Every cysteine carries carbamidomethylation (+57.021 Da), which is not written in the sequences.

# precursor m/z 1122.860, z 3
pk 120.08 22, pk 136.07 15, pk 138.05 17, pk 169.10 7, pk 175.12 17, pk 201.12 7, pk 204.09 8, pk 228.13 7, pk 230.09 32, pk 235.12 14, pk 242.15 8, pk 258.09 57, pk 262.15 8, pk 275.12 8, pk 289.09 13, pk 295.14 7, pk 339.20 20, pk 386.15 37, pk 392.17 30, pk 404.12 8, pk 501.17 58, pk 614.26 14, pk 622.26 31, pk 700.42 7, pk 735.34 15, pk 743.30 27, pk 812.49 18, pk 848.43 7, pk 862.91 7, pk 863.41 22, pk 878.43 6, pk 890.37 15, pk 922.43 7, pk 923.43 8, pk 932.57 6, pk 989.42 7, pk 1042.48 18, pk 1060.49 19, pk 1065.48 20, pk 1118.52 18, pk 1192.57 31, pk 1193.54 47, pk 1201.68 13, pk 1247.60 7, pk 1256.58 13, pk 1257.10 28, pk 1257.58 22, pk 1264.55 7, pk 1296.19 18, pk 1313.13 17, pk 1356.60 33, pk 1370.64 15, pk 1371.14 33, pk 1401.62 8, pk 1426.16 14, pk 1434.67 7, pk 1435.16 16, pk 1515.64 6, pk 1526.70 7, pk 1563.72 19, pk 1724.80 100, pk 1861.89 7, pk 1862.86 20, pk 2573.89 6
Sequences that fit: {"AGLPCQDLEFVQFHPTGIYGAGCLITEGCR": "confident, 99%"}
PTMs: only the fixed ones
Bond coverage: 18 of 29
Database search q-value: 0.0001
Neutral mass: 3365.558 Da
Residues the ladder does not order: A1-L3, E9-F10, V11-F13, P15-T16, G17-I18, G20-A21, G22-C23, T26-E27, G28-C29
Labelled peaks: [(1724.80, "y16"), (501.17, "int. PCQD"), (258.09, "int. PC"), (1193.54, "y11"), (386.15, "int. PCQ"), (1356.60, "y12"), (1371.14, "y24++ iso1"), (230.09, "int. PC-CO"), (622.26, "y5"), (392.17, "y3"), (743.30, "int. PCQDLE"), (120.08, "Imm-F"), (1065.48, "y9"), (339.20, "b4"), (1060.49, "y19-NH3++"), (1118.52, "y20++"), (1042.48, "y27+++"), (1313.13, "y23++"), (175.12, "y1"), (1435.16, "y25++ iso1"), (735.34, "y6"), (1370.64, "y24++"), (136.07, "Imm-Y"), (1426.16, "y25-NH3++"), (235.12, "int. HP"), (614.26, "int. PCQDL"), (1256.58, "y22++"), (289.09, "int. CQ"), (404.12, "int. CQD"), (242.15, "b3"), (1247.60, "y22-H2O++"), (228.13, "int. VQ"), (922.43, "y17-H2O++"), (862.91, "y16++"), (1434.67, "y25++"), (848.43, "y7"), (1861.89, "y17"), (1526.70, "y14")]

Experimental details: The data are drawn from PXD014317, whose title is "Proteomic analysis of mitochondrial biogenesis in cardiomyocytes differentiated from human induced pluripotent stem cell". Organisms in this study: Homo sapiens and Mus musculus. Conditions of this sample: material: iPSC-derived cardiomyocytes; time: day 115 of differentiation; extract: mitochondria-enriched protein extract. The digestion used trypsin. Spectra from Q Exactive.